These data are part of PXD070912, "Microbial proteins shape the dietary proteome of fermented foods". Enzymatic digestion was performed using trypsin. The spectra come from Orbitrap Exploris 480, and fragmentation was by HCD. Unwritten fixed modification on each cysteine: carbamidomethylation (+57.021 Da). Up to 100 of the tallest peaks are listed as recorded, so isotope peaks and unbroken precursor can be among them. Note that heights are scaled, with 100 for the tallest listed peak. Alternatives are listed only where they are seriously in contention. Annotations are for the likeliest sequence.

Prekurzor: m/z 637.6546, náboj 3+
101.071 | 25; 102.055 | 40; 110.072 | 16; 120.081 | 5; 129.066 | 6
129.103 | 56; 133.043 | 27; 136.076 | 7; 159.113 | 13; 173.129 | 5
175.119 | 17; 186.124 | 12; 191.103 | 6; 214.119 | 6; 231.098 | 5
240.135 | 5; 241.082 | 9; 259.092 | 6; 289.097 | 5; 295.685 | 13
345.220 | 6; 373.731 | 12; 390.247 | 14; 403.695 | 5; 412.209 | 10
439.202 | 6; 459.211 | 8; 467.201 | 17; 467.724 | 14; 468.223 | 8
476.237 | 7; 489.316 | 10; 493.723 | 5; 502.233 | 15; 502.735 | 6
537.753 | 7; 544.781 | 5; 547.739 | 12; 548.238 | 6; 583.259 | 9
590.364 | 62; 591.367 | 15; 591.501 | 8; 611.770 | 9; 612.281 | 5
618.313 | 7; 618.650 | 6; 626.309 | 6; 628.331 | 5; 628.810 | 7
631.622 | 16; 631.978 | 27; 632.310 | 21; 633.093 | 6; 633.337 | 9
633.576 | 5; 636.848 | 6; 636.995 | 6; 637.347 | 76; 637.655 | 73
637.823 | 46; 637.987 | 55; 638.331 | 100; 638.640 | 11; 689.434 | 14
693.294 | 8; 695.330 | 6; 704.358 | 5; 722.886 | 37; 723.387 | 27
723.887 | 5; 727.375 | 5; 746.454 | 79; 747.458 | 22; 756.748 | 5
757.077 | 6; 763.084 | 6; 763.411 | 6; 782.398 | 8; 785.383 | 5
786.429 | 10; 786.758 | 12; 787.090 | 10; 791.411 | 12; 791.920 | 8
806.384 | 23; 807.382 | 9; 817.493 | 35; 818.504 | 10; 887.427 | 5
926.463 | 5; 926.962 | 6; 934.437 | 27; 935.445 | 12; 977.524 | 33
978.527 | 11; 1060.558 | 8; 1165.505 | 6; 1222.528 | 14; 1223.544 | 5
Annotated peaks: 175.119 y1 +R | 390.247 y3 +SK | 489.316 y4 +V | 590.364 y5 +T | 295.685 y5(2+) | 689.434 y6 +V | 345.220 y6(2+) | 746.454 y7 +G | 373.731 y7(2+) | 817.493 y8 +A | 977.524 y9 +C | 722.886 y13(2+) | 791.411 y14(2+) +H | 467.201 b4 | 693.294 b6 +PE | 806.384 b7 +L | 403.695 b7(2+) | 934.437 b8 +Q | 467.724 b8(2+) | 547.739 b9(2+) +C | 1165.505 b10 +A | 583.259 b10(2+) | 1222.528 b11 +G | 611.770 b11(2+) | 544.781 y10-NH3(2+) | 459.211 b8-NH3(2+) | 631.978 prec-NH3(3+) | 637.655 prec(3+) | 129.066 internal AG | 289.097 internal QC | 101.071 Q immonium | 102.055 E immonium | 110.072 H immonium | 133.043 C(cam) immonium | 468.223 b8(2+) M+1 | 548.238 b9(2+) M+1 | 591.367 y5 M+1 | 632.310 prec-NH3(3+) M+1 | 637.987 prec(3+) M+1 | 723.387 y13(2+) M+1 | 723.887 y13(2+) M+2 | 747.458 y7 M+1 | 807.382 b7 M+1 | 935.445 b8 M+1 | 978.527 y9 M+1
Candidate sequences:
#1 NSQHPELQCAGVTVSKR 99%
Molecular formula: C78H131N27O27S
Monoisotopic mass: 1909.9428 Da
Precursor mass error: -0.5 ppm
Bond coverage: 12 of 16
Order not fixed by the main ion series: N1-Q3, P5-E6, S15-K16